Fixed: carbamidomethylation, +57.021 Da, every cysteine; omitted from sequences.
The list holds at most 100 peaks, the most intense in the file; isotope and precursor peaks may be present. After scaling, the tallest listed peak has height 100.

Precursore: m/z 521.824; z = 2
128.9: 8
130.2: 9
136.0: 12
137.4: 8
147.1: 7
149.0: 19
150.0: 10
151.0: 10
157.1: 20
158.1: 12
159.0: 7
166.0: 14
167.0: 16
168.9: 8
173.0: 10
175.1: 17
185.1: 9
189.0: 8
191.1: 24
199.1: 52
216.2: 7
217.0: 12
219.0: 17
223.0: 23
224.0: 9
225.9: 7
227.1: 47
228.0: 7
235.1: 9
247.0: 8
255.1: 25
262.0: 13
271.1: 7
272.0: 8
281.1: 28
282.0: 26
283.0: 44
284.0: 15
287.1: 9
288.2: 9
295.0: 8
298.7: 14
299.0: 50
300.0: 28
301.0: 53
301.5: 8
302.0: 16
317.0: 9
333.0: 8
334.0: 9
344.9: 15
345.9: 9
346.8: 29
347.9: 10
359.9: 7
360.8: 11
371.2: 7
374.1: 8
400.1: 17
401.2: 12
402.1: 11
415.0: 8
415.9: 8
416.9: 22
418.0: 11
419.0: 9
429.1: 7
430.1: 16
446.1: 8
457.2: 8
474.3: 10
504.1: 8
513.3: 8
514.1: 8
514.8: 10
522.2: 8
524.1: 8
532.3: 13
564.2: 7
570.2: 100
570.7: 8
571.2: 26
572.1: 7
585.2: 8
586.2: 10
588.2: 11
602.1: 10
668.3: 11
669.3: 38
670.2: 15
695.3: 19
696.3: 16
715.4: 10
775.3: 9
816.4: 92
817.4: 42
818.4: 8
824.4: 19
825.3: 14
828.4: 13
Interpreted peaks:
175.1 → y(1)
272.0 → y(2)
400.1 → y(4)
570.2 → y(6)
669.3 → y(7)
816.4 → y(8)
227.1 → b(2)
374.1 → b(3)
157.1 → y(1)-H2O
255.1 → y(2)-NH3
199.1 → a(2)
670.2 → y(7)+i
817.4 → y(8)+i
Putative IDs: {"LIFVGLGAPR": "high, 99%"}
Molecular formula: C50H83N13O11; Explained intensity: 30%; Cleavages seen: 6 of 9; From protein: N-acetylmannosaminyltransferase (Tery_3422, Q10Z06); Protein positions: 167-176; Organism: Trichodesmium erythraeum; Measured neutral mass: 1041.633 Da; Residues the ladder does not order: G5-L6, G7-A8

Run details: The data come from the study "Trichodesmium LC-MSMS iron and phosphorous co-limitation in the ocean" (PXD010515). The material is from Trichodesmium erythraeum IMS101. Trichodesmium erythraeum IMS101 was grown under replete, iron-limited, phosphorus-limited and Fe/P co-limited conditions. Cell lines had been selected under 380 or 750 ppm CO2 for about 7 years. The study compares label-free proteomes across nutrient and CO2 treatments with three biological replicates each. Sample details: strain: IMS101. Protein digestion was performed with trypsin. Mass spectrometer used: Orbitrap Fusion. Expect fragment mass errors of up to 0.5 m/z.